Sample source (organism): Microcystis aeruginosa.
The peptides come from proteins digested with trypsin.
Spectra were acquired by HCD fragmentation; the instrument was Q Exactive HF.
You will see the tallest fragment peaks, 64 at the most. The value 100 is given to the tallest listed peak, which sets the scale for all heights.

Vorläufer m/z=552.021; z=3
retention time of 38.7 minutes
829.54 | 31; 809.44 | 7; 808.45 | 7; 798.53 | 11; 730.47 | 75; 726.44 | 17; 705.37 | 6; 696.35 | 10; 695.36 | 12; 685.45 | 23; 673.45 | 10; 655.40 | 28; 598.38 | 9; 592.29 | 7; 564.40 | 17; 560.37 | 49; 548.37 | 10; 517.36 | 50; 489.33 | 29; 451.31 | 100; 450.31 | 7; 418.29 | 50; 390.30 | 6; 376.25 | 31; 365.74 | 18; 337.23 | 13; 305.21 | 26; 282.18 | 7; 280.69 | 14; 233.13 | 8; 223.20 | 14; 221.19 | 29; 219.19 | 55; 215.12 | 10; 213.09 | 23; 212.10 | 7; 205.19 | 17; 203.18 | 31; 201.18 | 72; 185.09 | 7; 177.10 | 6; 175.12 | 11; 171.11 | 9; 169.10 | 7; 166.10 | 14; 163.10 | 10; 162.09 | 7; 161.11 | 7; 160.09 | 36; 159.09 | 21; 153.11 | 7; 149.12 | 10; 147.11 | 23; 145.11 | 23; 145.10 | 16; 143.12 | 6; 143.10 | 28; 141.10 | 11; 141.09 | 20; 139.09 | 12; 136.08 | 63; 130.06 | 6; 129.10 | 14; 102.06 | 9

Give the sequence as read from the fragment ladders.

The 3+ precursor ion, m/z 552.021, has neutral mass 1653.041 Da.

y series, read from the C-terminus, starting from water plus a proton (19.018):
y1 451.31: +432.29 = K(+304.21)
y2 598.38: +147.07 = F
y3 655.40: +57.02 = G
y4 726.44: +71.04 = A
Between the last y ion and the whole peptide (MH+): 927.61 = a gap that this step does not resolve

The b-ion series, read from the N-terminus, with a start of 1.007 (one proton):
b1 376.25: +375.24 = A with the terminal +304.21
b2 489.33: +113.08 = L/I
b3 560.37: +71.04 = A
b4 673.45: +113.08 = L/I
b5 730.47: +57.02 = G
b6 829.54: +99.07 = V

Joining the ladders at b 829.54 and y 726.44: 99.08 = V

Assigned peptide [iTRAQ8plex]-AIALGVVAGFK[iTRAQ8plex], theoretical mass 1653.044 Da. The ladders do not distinguish L from I.

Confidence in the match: high, 99%
Assigned peaks: cleaved tag = 305.21, b1 = 376.25, y1 = 451.31, b2 = 489.33, b3 = 560.37, y2 = 598.38, y3 = 655.40, b4 = 673.45, y4 = 726.44, b5 = 730.47, b6 = 829.54